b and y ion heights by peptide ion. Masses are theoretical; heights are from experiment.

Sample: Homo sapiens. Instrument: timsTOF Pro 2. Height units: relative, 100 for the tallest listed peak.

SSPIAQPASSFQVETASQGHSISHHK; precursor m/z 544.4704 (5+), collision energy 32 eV
284.172 100 y2
385.208 50 b4
421.231 49 y3
423.222 63 y7 2+
456.245 62 b5
508.263 73 y4
515.763 20 y9 2+
559.279 65 y10 2+
584.304 49 b6
594.797 69 y11 2+
621.347 10 y5
645.321 73 y12 2+
708.379 66 y6
709.842 21 y13 2+
752.394 51 b8
759.376 60 y14 2+
823.406 39 y15 2+
845.438 69 y7
902.459 46 y8
926.458 21 b10
940.456 58 y17 2+
983.972 32 y18 2+
1030.518 27 y9
1117.550 62 y10
1289.635 22 y12

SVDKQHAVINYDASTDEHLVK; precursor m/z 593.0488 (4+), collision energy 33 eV
313.187 45 y5 2+
348.177 74 b6 2+
359.265 49 y3
383.696 63 b7 2+
433.230 69 b8 2+
489.772 77 b9 2+
496.324 45 y4
500.259 38 y9 2+
546.793 100 b10 2+
558.288 41 b5
625.367 32 y5
628.325 89 b11 2+
685.839 80 b12 2+
695.347 41 b6
696.326 41 y12 2+
721.357 47 b13 2+
740.394 60 y6
766.384 36 b7
841.441 32 y7
865.453 52 b8
928.473 48 y8
937.432 29 b17 2+
978.537 20 b9
999.511 19 y9
1092.580 26 b10
1114.537 15 y10
1277.601 24 y11

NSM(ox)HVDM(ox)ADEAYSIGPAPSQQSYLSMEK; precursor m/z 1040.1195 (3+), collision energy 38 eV
407.196 25 y3
494.228 28 y4
581.711 23 b10 2+
585.245 21 b5
607.312 32 y5
617.229 100 b11 2+
649.308 60 y11 2+
698.761 31 b12 2+
700.272 23 b6
733.353 31 y13 2+
742.277 30 b13 2+
761.864 71 y14 2+
770.375 9 y6
798.819 13 b14 2+
818.406 32 y15 2+
827.330 89 b15 2+
847.307 20 b7
857.407 41 y7
861.922 28 y16 2+
875.856 2 b16 2+
911.375 44 b17 2+
918.344 18 b8
943.454 27 y17 2+
985.466 27 y8
1003.417 18 b19 2+
1033.371 16 b9
1113.525 16 y9
1131.476 27 b21 2+
1162.414 30 b10
1200.557 21 y10
1233.451 17 b11
1297.609 18 y11
1313.065 31 b24 2+
1396.514 15 b12
1465.699 10 y13
1483.546 20 b13
1522.721 11 y14
1596.630 13 b14

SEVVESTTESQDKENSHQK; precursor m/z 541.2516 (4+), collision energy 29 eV
217.082 98 b2
316.150 40 b3
415.219 49 b4
600.784 98 y10 2+
665.305 100 y11 2+
715.829 33 y12 2+
742.348 42 y6
809.869 33 y14 2+
870.443 51 y7
874.390 66 y15 2+

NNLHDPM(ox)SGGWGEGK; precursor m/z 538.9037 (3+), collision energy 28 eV
390.198 48 y4
479.236 56 b4
511.224 84 y10 2+
594.263 41 b5
633.299 65 y6
690.321 86 y7
691.316 54 b6
693.809 69 y13 2+
750.830 60 y14 2+
777.353 100 y8
838.351 65 b7
924.388 58 y9

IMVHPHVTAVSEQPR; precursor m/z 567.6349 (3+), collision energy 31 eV
344.200 2 b3
358.190 27 y6 2+
400.230 16 y3
407.723 20 b7 2+
458.247 31 b8 2+
481.259 45 b4
493.766 30 b9 2+
493.767 26 y9 2+
529.273 36 y4
562.296 21 y10 2+
578.312 24 b5
586.816 26 b11 2+
610.823 100 y11 2+
616.305 61 y5
679.352 27 y12 2+
715.366 32 b13 2+
715.371 64 b6
715.373 47 y6
728.886 42 y13 2+
786.410 69 y7
794.407 19 y14 2+
814.439 10 b7
887.458 44 y8
915.487 12 b8
986.524 43 b9
986.527 30 y9
1085.592 10 b10
1123.585 15 y10
1220.638 16 y11